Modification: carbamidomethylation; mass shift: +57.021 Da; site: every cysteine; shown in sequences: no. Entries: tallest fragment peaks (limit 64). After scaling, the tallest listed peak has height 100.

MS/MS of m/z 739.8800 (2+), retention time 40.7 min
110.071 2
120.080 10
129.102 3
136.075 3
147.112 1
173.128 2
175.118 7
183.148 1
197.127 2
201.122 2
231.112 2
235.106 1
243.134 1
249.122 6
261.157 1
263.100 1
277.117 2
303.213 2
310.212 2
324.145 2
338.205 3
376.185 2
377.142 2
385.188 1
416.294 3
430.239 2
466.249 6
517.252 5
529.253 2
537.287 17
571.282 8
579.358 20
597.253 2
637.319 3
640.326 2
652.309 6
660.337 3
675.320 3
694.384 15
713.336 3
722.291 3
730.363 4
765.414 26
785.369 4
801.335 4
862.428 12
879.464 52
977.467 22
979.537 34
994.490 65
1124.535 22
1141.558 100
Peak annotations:
175.118  y1
303.213  y2
416.294  y3
579.358  y4
694.384  y5
765.414  y6
879.464  y7
994.490  y8
1141.558  y9
571.282  y9^2+
338.205  b3
977.467  y8-17
1124.535  y9-17
197.127  a2
310.212  a3
235.106  internal-FD-28
261.157  internal-IF
263.100  internal-FD
376.185  internal-IFD
377.142  internal-FDN
120.080  imm. F
136.075  imm. Y
Call: (pyro)-QLIFDNADYIKR
Confidence in the match: 0.99
Lower-ranked matches: none in contention
Modified residues: cyclisation to pyroglutamate on the N-terminus
Monoisotopic mass: 1477.7565 Da
Precursor mass error: -7.5 ppm
Share of listed intensity explained: 73%
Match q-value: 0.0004
Protein: leucine--tRNA ligase (PPAR00522_LOCUS6220, A0A7S0UUZ6)
Position in protein: 1062-1073

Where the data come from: The sample analysed here came from Polytomella sp. SAG 198.80. Recorded for this sample: strain: SAG 198.80; material: cells; medium: HAP medium with acetate (1 gC/L); time: exponential growth phase. Enzymatic digestion was performed using trypsin. Source instrument: Q Exactive HF.